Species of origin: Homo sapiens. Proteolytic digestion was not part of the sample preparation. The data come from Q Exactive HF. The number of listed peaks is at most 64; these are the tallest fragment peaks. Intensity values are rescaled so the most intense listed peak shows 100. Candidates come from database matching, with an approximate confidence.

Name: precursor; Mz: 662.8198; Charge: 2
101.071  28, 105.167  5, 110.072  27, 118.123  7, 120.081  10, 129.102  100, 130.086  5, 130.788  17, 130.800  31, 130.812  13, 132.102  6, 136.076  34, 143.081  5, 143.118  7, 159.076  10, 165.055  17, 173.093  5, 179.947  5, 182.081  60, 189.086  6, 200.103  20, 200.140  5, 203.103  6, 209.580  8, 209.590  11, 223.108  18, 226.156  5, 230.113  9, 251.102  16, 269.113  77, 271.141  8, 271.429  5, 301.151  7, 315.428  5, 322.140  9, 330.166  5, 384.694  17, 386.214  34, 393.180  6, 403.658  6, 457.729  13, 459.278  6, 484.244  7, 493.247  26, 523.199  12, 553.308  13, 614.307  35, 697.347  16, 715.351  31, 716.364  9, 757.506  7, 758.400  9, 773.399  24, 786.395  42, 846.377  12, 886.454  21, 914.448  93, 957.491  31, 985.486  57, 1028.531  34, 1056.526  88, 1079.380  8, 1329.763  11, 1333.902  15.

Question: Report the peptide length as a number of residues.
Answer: It contains 12 residues.

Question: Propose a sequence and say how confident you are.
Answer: {"RTQPMTAQAASY": "99%"}

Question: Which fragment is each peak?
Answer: y1 (182.081); y2 (269.113); b3 (386.214); b5 (614.307); b6 (715.351); b7 (786.395); b8 (914.448); b8²⁺ (457.729); b9 (985.486); b9²⁺ (493.247); b10 (1056.526); y2-H2O (251.102); y3-H2O (322.140); y4-H2O (393.180); b6-H2O (697.347); b7-H2O²⁺ (384.694); b9-H2O²⁺ (484.244); a7 (758.400); a8 (886.454); a9 (957.491); a10 (1028.531); int AA (143.081); int AS (159.076); int TA (173.093); int AQ (200.103); int TQ (230.113); int AQA (271.141); int TAQ (301.151); imm(Q) (101.071); imm(Y) (136.076)

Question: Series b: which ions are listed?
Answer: b3, b5, b6, b7, b8, b9 and b10.

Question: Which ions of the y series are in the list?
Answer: y1 and y2.